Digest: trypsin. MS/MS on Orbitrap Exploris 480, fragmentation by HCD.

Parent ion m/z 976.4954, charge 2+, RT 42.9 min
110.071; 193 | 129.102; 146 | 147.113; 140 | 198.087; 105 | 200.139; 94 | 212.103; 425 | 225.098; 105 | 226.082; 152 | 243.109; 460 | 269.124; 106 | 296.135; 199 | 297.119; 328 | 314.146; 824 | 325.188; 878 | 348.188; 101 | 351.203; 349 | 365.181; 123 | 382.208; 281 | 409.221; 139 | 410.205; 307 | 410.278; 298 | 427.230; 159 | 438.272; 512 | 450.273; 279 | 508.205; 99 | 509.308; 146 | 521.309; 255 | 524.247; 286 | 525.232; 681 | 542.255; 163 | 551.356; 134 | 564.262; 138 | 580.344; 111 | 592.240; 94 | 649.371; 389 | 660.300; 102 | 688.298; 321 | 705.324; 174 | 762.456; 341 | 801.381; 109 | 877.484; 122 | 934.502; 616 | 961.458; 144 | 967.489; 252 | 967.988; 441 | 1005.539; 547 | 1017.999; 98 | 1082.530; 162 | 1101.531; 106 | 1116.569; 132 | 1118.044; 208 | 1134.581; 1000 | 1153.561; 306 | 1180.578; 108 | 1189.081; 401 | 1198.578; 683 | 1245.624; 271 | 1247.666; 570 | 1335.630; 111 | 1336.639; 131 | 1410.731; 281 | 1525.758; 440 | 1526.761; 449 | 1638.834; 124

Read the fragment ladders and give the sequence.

Taking the precursor at m/z 976.4954 with its charge of 2+, we get a neutral mass of 1950.976 Da.

y ladder (C-terminus first), start = water + proton (19.018):
y1 147.113: +128.095 = K
y3 351.203: +204.090 = a gap, perhaps F + G
y4 450.273: +99.070 = V
y5 521.309: +71.036 = A
y? 649.371: +128.062 = a gap, perhaps Q, or A + G
y? 762.456: +113.085 = L/I
y? 877.484: +115.028 = D
y? 934.502: +57.018 = G
y? 1005.539: +71.037 = A
y? 1134.581: +129.042 = E
y? 1247.666: +113.085 = L/I
y? 1410.731: +163.065 = Y
y? 1525.758: +115.027 = D
y? 1638.834: +113.076 = L/I
From the last y ion to the whole peptide (MH+): 313.15 = a stretch of undetermined residues

Reading the b ions from the N-terminus, with a proton (1.007) as the start:
b2 243.109: +242.102 = a gap, perhaps N + Q
b3 314.146: +71.037 = A
b4 427.230: +113.084 = L/I
b5 542.255: +115.025 = D
b6 705.324: +163.069 = Y

The steps fix [242.102 Da]ALDYLEAGDL[128.062 Da]AV[204.090 Da]K, where a mass stands for residues that they leave open. Leu and Ile weigh the same, so both are written L.

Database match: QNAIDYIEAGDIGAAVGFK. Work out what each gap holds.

QN weighs 242.102, for the gap of 242.102.
GA weighs 128.059, for the gap of 128.062.
GF weighs 204.090, for the gap of 204.090.
The whole peptide comes to 1950.969 Da, against 1950.976 measured.

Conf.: 0.99
Peak annotations: [(129.102, "y1-H2O+"), (147.113, "y1+"), (225.098, "b2-H2O+"), (226.082, "b2-NH3+"), (243.109, "b2+"), (296.135, "b3-H2O+"), (297.119, "b3-NH3+"), (314.146, "b3+"), (351.203, "y3+"), (409.221, "b4-H2O+"), (410.205, "b4-NH3+"), (427.230, "b4+"), (450.273, "y4+"), (521.309, "y5+"), (524.247, "b5-H2O+"), (525.232, "b5-NH3+"), (542.255, "b5+"), (649.371, "y7+"), (688.298, "b6-NH3+"), (705.324, "b6+"), (762.456, "y8+"), (801.381, "b7-NH3+"), (877.484, "y9+"), (934.502, "y10+"), (967.489, "parent-H2O++"), (967.988, "parent-NH3++"), (1005.539, "y11+"), (1116.569, "y12-H2O+"), (1134.581, "y12+"), (1247.666, "y13+"), (1410.731, "y14+"), (1525.758, "y15+"), (1526.761, "y15+ iso1"), (1638.834, "y16+")]
Apparently also in the isolation window: IPNIIAAAEITNADAIHPGYGFLSENSK (3+), giving b3+ 325.188, y3+ 348.188, b4+ 438.272, b5+ 551.356, y5+ 564.262, y10+ 1101.531, y11+ 1198.578, y12+ 1335.630